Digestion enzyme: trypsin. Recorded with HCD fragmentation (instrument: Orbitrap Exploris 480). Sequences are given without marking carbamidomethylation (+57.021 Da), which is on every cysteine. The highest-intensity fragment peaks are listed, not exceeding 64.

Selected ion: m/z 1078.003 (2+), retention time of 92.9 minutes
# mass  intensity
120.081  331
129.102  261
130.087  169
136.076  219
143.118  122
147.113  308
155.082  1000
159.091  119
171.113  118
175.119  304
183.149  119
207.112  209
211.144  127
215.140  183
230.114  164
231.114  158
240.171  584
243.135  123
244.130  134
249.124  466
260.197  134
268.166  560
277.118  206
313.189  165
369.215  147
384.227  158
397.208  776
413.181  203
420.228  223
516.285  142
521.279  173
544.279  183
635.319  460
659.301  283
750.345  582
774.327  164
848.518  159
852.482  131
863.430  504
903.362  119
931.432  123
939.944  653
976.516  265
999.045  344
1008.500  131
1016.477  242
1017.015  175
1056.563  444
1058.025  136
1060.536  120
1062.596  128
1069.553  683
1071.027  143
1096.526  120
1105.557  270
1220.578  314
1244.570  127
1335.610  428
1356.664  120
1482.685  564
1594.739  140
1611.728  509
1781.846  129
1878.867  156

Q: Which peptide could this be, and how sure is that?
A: {"EFPGIEFDDELLDNTCLK": 0.99}

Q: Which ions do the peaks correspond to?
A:
147.11 → y1
260.20 → y2
420.23 → y3
521.28 → y4
635.32 → y5
750.35 → y6
863.43 → y7
976.52 → y8
1105.56 → y9
1220.58 → y10
1335.61 → y11
1482.69 → y12
1611.73 → y13
1878.87 → y16
939.94 → y16^2
277.12 → b2
544.28 → b5
129.10 → y1-H2O
130.09 → y1-NH3
659.30 → y11-H2O^2
931.43 → y16-NH3^2
413.18 → b4-H2O
249.12 → a2
516.29 → a5
143.12 → int. GI-CO
155.08 → int. PG
171.11 → int. GI
215.14 → int. IE-CO
243.14 → int. IE
268.17 → int. PGI
397.21 → int. PGIE
120.08 → immonium F

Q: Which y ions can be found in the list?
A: y1, y2, y3, y4, y5, y6, y7, y8, y9, y10, y11, y12, y13 and y16.

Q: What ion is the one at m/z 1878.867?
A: m/z 1878.867 is labelled y16, which refers to the last 16 residues (PGIEFDDELLDNTCLK), charge 1+.